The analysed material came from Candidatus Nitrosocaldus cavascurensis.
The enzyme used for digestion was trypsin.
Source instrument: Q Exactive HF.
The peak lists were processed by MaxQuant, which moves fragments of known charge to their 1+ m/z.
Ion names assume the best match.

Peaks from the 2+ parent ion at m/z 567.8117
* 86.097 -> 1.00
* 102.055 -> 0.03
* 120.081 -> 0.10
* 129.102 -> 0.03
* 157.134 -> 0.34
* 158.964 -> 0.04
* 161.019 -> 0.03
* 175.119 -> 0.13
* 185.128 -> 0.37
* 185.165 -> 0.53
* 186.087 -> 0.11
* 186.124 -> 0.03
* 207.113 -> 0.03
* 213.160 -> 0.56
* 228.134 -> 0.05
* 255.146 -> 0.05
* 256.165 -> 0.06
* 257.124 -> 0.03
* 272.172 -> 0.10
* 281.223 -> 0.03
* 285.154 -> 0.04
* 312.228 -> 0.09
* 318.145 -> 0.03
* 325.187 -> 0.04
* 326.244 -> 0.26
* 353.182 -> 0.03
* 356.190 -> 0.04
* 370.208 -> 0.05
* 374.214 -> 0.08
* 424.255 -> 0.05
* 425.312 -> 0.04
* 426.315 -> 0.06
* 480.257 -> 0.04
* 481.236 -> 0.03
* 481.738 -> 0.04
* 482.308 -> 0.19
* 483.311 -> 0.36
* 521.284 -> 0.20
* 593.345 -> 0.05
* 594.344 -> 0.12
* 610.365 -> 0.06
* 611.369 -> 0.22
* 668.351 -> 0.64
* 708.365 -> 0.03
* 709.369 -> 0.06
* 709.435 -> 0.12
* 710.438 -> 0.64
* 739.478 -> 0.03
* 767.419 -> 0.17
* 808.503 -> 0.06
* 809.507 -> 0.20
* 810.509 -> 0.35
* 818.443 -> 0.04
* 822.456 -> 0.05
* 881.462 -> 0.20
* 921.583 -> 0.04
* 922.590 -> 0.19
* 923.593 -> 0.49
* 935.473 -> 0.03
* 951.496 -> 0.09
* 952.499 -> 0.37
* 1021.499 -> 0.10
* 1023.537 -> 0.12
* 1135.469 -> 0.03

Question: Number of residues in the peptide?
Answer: Peptide length = 10 residues.

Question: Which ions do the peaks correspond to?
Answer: {"175.119": "y1+", "480.257": "y4+", "593.345": "y5+", "708.365": "y6+", "185.128": "b2+", "157.134": "a2+", "86.097": "L/I immonium", "102.055": "E immonium"}

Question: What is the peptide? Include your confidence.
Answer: AIEIDIAYAR
How sure: high

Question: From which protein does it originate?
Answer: TPR repeat protein (NCAV_0407, A0A2K5APM4), residues 171 to 180.